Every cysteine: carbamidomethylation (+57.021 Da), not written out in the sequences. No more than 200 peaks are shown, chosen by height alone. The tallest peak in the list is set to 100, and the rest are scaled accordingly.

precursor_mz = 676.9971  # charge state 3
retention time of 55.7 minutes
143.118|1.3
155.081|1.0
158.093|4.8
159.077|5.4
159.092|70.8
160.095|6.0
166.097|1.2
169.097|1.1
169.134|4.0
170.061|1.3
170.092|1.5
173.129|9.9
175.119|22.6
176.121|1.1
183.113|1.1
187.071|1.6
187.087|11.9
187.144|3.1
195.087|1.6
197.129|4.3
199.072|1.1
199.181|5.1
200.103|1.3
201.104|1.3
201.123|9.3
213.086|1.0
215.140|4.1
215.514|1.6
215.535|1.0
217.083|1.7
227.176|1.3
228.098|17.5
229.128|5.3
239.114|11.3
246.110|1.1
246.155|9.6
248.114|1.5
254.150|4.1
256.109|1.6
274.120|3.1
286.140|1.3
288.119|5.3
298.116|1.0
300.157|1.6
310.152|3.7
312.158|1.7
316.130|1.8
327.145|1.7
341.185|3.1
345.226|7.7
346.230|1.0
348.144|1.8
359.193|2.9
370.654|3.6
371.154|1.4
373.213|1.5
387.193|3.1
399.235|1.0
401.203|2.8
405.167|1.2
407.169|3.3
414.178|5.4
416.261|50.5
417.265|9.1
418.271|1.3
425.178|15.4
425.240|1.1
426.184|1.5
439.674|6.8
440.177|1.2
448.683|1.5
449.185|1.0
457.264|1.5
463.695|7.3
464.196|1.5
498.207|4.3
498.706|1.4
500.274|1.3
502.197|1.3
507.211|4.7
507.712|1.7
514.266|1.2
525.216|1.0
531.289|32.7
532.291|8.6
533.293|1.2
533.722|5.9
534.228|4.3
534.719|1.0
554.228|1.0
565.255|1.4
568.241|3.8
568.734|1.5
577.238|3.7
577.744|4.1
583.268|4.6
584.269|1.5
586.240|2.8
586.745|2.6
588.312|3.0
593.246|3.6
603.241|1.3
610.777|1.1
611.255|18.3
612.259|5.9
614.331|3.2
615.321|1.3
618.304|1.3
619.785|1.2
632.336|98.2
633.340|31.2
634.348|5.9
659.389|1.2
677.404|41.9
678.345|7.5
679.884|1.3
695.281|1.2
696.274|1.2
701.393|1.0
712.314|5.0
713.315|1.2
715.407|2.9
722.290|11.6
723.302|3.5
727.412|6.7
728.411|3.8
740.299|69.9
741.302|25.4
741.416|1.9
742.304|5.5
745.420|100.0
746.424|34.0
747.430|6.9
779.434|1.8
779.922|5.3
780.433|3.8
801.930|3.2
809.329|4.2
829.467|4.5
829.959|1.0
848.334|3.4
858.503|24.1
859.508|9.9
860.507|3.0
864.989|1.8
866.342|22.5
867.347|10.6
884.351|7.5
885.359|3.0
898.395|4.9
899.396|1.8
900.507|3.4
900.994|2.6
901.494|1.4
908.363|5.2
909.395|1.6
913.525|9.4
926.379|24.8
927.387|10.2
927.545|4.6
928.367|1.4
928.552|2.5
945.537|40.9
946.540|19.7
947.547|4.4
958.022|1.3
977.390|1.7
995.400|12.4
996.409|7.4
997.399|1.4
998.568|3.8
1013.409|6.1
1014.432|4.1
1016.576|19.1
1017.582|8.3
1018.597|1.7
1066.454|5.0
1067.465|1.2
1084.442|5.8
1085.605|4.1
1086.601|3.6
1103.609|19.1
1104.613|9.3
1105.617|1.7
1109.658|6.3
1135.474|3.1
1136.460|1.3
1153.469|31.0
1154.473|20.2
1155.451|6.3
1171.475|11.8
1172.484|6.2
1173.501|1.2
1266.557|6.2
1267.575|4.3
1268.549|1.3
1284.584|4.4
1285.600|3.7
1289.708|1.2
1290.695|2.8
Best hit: HTADWEWSASLLTDAVAR
Probability: 99%
Could also be: none in contention
Elemental formula: C90H133N25O29
Mass error: -0.3 ppm
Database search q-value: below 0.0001
Order not fixed by the main ion series: H1-T2
Identified fragments: 158.093 = y1-NH3 | 159.077 = int. SA | 159.092 = W immonium | 160.095 = W immonium iso1 | 173.129 = int. SL-CO | 175.119 = y1 | 176.121 = y1 iso1 | 183.113 = int. SL-H2O | 187.071 = int. AD | 187.144 = int. LT-CO | 197.129 = int. LT-H2O | 199.072 = int. TD-H2O | 199.181 = int. LL-CO | 201.123 = int. SL | 215.140 = int. LT | 217.083 = int. TD | 227.176 = int. LL | 228.098 = int. SAS-H2O | 229.128 = y2-NH3 | 239.114 = b2 | 246.110 = int. SAS | 246.155 = y2 | 256.109 = int. WS-H2O | 274.120 = int. WS | 286.140 = int. DAV | 288.119 = int. TAD | 298.116 = int. WE-H2O | 310.152 = b3 | 316.130 = int. WE | 345.226 = y3 | 346.230 = y3 iso1 | 359.193 = int. SASL | 370.654 = b6^2 | 371.154 = b6^2 iso1 | 373.213 = y7^2 | 399.235 = y4-NH3 | 401.203 = int. LTDA | 407.169 = b4-H2O | 416.261 = y4 | 417.265 = y4 iso1 | 418.271 = y4 iso2 | 425.178 = b4 | 426.184 = b4 iso1 | 463.695 = b7^2 | 464.196 = b7^2 iso1 | 498.207 = b8-H2O^2 | 498.706 = b8-H2O^2 iso1 | 500.274 = y10-NH3^2 | 502.197 = int. ADWE | 507.211 = b8^2 | 507.712 = b8^2 iso1 | 514.266 = y5-NH3 | 531.289 = y5 | 532.291 = y5 iso1 | 533.293 = y5 iso2 | 533.722 = b9-H2O^2 | 534.228 = b9-H2O^2 iso1 | 577.238 = b10-H2O^2 | 577.744 = b10-H2O^2 iso1 | 586.240 = b10^2 | 586.745 = b10^2 iso1 | 593.246 = b5-H2O | 611.255 = b5 | 612.259 = b5 iso1 | 614.331 = y6-H2O | 632.336 = y6 | 633.340 = y6 iso1 | 634.348 = y6 iso2 | 722.290 = b6-H2O | 727.412 = y7-H2O | 728.411 = y7-H2O iso1 | 740.299 = b6 | 741.302 = b6 iso1 | 742.304 = b6 iso2 | 745.420 = y7 | 746.424 = y7 iso1 | 747.430 = y7 iso2 | 858.503 = y8 | 859.508 = y8 iso1 | 860.507 = y8 iso2 | 908.363 = b7-H2O | 926.379 = b7 | 927.387 = b7 iso1 | 945.537 = y9 | 946.540 = y9 iso1 | 947.547 = y9 iso2 | 995.400 = b8-H2O | 996.409 = b8-H2O iso1 | 998.568 = y10-H2O | 1013.409 = b8 | 1016.576 = y10 | 1017.582 = y10 iso1 | 1084.442 = b9 | 1085.605 = y11-H2O | 1086.601 = y11-H2O iso1 | 1103.609 = y11 | 1104.613 = y11 iso1 | 1105.617 = y11 iso2 | 1153.469 = b10-H2O | 1154.473 = b10-H2O iso1 | 1171.475 = b10 | 1172.484 = b10 iso1 | 1266.557 = b11-H2O

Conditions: The sample is from Frankia alni ACN14a. Recorded for this sample: strain: ACN14a. The protease used was trypsin. Instrument used: Q Exactive.